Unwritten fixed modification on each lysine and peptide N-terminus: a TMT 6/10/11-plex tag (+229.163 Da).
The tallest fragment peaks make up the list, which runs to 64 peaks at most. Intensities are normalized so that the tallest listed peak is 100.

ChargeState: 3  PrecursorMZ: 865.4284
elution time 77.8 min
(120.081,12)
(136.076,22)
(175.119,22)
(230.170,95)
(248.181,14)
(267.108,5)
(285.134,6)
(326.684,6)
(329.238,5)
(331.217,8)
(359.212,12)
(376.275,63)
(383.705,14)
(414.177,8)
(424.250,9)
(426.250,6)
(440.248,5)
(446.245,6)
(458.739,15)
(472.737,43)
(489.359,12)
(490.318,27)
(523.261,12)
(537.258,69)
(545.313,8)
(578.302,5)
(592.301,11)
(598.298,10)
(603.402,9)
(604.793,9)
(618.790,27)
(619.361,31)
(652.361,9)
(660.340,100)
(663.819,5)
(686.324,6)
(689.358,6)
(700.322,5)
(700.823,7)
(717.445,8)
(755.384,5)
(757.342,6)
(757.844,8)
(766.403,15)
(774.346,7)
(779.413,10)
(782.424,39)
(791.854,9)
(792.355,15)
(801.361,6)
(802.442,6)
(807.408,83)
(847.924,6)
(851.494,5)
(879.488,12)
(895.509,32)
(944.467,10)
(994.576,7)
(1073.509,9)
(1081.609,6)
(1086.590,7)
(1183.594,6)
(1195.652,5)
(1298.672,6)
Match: ESVDFHEYYNSVLYENK
ID confidence: 0.99
Modified residues: only the fixed ones
Formula: C113[13C]8H174N24[15N]2O37
Monoisotopic mass: 2593.2742 Da
Error: -4.2 ppm
Share of listed intensity explained: 74%
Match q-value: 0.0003
Organism: Drosophila melanogaster
Precursor neutral mass: 2593.263 Da
Order taken from the database: none
Labelled peaks: 660.340 b4, 230.170 cleaved tag, 807.408 b5, 537.258 b7^2, 376.275 y1, 472.737 b6^2, 782.424 y4, 895.509 y5, 619.361 y3, 490.318 y2, 618.790 b8^2, 136.076 Imm-Y, 792.355 b11-H2O^2+i, 120.081 Imm-F, 359.212 b1, 779.413 a5, 944.467 b6, 791.854 b11-H2O^2, 1073.509 b7, 414.177 internal FHE, 331.217 a1, 757.844 b10^2+i, 545.313 b3, 994.576 y6, 700.823 b9^2+i, 1081.609 y7, 757.342 b10^2, 285.134 internal FH, 446.245 b2, 700.322 b9^2, 1195.652 y8, 267.108 internal HE

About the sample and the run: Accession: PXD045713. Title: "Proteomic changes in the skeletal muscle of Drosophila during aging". The analysed material came from Drosophila melanogaster. The sample: run type: fraction series; strain: w1118; material: thorax (skeletal muscle), male; mixed conditions: age 1 week and 8 weeks; fraction: 14. The digesting enzyme was trypsin. Instrument: Orbitrap Fusion; fragmentation: HCD.